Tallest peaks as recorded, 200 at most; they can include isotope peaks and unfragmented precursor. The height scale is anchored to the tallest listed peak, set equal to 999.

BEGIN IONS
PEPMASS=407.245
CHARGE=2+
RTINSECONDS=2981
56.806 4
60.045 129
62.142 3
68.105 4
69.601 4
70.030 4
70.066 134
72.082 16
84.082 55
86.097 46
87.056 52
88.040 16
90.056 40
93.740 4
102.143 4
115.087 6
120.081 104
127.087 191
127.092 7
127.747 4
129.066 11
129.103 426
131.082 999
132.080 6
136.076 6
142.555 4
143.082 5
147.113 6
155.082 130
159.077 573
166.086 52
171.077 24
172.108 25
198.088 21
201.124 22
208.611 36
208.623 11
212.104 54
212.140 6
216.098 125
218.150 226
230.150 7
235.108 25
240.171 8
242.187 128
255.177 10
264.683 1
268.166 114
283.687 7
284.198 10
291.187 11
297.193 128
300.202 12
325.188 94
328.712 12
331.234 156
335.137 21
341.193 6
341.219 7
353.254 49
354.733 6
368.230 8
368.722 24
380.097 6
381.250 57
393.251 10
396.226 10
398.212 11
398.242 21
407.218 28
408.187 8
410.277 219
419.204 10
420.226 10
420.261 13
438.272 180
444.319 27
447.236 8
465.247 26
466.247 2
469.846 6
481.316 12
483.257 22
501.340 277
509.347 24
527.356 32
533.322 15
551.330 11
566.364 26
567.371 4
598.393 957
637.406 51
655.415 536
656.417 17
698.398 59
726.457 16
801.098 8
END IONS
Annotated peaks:
* 90.056 = y1
* 218.150 = y2
* 331.234 = y3
* 444.319 = y4
* 501.340 = y5
* 598.393 = y6
* 655.415 = y7
* 726.457 = y8
* 159.077 = b2
* 216.098 = b3
* 483.257 = b6
* 201.124 = y2-NH3
* 291.187 = y6-NH3^2+
* 198.088 = b3-H2O
* 465.247 = b6-H2O
* 60.045 = a1
* 131.082 = a2
* 398.242 = precursor-H2O^2+
* 127.087 = int. GP-CO
* 129.066 = int. AG
* 155.082 = int. GP
* 212.104 = int. GPG
* 242.187 = int. LK
* 268.166 = int. PGL
* 284.198 = int. GLL
* 325.188 = int. GPGL
* 381.250 = int. PGLL
* 509.347 = int. PGLLK
* 70.066 = imm(P)
* 84.082 = imm(K-NH3)
* 86.097 = imm(L/I)
* 466.247 = b6-H2O iso1
* 656.417 = y7 iso1
Candidate: SAGPGLLKA, probability 99%
Mods: none; Formula: C36H64N10O11; Intensity explained: 73%; Backbone bonds with an ion: 8 of 8; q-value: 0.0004

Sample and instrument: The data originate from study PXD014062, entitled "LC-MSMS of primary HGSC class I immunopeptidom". Organism of origin: Homo sapiens. Recorded for this sample: material: ovarian tumor tissue; clinical group: high-grade serous ovarian carcinoma; extract: MHC class I immunoprecipitated peptides (W6/32). The peptides under study were measured in the absence of a protease digestion step. What were the spectra measured on? Q Exactive HF.